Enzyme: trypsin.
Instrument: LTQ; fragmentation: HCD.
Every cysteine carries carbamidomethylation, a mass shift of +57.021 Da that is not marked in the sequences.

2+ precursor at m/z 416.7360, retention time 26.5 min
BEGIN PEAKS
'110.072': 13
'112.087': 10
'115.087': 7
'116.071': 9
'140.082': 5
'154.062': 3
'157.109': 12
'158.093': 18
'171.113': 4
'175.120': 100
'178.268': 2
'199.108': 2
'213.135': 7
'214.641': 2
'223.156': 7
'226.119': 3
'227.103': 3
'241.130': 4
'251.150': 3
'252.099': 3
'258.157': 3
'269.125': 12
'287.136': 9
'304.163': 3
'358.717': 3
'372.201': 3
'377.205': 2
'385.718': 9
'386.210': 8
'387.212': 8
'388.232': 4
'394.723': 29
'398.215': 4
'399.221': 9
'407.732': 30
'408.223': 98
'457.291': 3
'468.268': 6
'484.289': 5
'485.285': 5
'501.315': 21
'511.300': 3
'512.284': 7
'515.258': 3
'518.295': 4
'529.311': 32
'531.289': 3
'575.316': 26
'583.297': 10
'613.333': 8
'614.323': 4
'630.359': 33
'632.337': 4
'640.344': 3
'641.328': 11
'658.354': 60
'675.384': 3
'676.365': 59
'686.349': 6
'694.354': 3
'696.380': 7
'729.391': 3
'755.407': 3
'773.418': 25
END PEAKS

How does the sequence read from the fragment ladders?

With a charge of 2+, the precursor at m/z 416.7360 amounts to 831.457 Da as a neutral molecule.

y ladder, read from the C-terminal end, beginning with water plus a proton (19.018):
y1 175.120: +156.102 = R
y2 304.163: +129.043 = E
y4 518.295: +214.132 = a gap that could be L/I + T
y5 575.316: +57.021 = G
y6 676.365: +101.049 = T
The last y ion falls 156.10 short of MH+, which corresponds to R

b series, read from the N-terminus, beginning at a proton (1.007):
b2 258.157: +257.150 = a gap that could be E + K, or R + T
b 529.311: +271.154 = a gap, not read here
b 658.354: +129.043 = E
Gap between the last b ion and the whole peptide (MH+, less water): 156.10 = R

The steps fix RTG[214.132]ER, where a mass stands for residues that they leave open.

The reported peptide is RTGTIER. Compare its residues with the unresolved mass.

214.132 Da is TI, whose residues add up to 214.132.
The whole peptide comes to 831.456 Da, against 831.457 measured.

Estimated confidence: 99%
Ion assignments:
112.087,imm. R-NH3
157.109,y1-H2O
158.093,y1-NH3
175.120,y1
241.130,b2-NH3
258.157,b2
287.136,y2-NH3
304.163,y2
398.215,b4-H2O
407.732,p-H2O 2+
408.223,p-NH3 2+
501.315,a5
511.300,b5-H2O
512.284,b5-NH3
518.295,y4
529.311,b5
575.316,y5
630.359,a6
640.344,b6-H2O
641.328,b6-NH3
658.354,b6
676.365,y6